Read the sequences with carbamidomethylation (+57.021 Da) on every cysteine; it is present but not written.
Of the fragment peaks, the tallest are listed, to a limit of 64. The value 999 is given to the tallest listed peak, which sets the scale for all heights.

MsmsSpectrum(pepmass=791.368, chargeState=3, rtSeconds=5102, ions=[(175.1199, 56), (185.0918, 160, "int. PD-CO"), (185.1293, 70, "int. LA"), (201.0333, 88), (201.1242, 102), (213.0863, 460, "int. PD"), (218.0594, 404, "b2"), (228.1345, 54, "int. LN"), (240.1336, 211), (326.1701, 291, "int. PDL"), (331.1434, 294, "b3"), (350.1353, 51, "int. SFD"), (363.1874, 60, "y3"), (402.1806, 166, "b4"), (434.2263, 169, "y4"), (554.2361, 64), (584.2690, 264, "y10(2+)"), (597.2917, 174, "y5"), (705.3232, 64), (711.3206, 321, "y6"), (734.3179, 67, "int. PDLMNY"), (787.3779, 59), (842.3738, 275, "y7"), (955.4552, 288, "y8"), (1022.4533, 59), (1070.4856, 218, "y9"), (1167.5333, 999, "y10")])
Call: GCLASFDLNGAVPDLMNYATDK
Confidence in the match: almost certain
Mods: only the fixed ones
Intensity explained: 87%
Bond coverage: 11 of 21
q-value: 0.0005
Protein match: Uncharacterized protein (DPMN_186528, A0A9D4DNF8)
Protein positions: 797-818
Observed mass: 2371.082 Da

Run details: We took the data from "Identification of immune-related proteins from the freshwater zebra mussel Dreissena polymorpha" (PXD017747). Sample from Dreissena polymorpha. Proteolysis: trypsin. Acquired on Q Exactive HF.